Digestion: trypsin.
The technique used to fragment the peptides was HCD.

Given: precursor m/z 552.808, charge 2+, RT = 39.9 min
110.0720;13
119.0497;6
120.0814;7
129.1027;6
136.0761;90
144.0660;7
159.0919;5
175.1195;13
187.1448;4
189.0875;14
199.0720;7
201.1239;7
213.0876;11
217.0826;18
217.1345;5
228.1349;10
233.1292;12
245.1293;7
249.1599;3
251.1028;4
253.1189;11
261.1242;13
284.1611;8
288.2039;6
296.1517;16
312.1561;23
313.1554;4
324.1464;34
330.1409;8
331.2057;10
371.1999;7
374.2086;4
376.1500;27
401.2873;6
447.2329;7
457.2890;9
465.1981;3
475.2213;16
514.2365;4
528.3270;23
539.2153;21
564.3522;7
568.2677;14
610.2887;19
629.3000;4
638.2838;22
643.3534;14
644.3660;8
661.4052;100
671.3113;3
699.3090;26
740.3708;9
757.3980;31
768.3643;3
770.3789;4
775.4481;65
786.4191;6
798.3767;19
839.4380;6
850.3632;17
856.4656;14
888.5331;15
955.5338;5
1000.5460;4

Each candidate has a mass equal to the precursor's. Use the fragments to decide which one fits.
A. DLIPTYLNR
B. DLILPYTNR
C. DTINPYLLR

(C)

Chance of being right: 0.99
Marked peaks: 175.1195: y1 | 288.2039: y2 | 401.2873: y3 | 564.3522: y4 | 661.4052: y5 | 331.2057: y5++ | 775.4481: y6 | 888.5331: y7 | 217.0826: b2 | 199.0720: b2-H2O | 312.1561: b3-H2O | 189.0875: a2 | 228.1349: internal-IN | 233.1292: internal-PY-CO | 261.1242: internal-PY | 374.2086: internal-PYL | 136.0761: immonium Y